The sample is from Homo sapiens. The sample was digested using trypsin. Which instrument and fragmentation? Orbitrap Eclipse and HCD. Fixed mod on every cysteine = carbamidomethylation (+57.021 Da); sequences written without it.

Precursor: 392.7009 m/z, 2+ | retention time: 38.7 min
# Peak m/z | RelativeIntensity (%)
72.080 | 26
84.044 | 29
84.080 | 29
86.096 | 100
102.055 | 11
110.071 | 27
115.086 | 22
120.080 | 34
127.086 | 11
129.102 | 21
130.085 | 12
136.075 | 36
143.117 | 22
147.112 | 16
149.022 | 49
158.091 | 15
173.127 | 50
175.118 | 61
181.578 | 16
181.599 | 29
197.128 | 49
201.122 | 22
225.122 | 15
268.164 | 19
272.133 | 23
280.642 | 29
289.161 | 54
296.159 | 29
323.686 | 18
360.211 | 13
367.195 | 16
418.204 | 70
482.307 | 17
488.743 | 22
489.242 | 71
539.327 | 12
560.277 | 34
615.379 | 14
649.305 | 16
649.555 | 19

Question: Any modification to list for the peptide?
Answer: Yes. To be listed: cyclisation to pyroglutamate on the N-terminus.

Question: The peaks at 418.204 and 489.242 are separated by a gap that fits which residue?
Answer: It works out to 71.038, which fits alanine (A) (residue mass 71.037).

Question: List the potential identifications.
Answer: (pyro)-QLAAENR (99%)

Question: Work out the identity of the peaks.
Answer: a1 (84.044); Imm-L/I (86.096); Imm-E (102.055); y1-NH3 (158.091); y1 (175.118); a2 (197.128); b2 (225.122); a3 (268.164); y2-NH3 (272.133); y5²⁺ (280.642); y2 (289.161); b3 (296.159); b4 (367.195); y3 (418.204); y4 (489.242); y5 (560.277)

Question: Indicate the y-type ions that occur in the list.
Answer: y1, y2, y3, y4 and y5.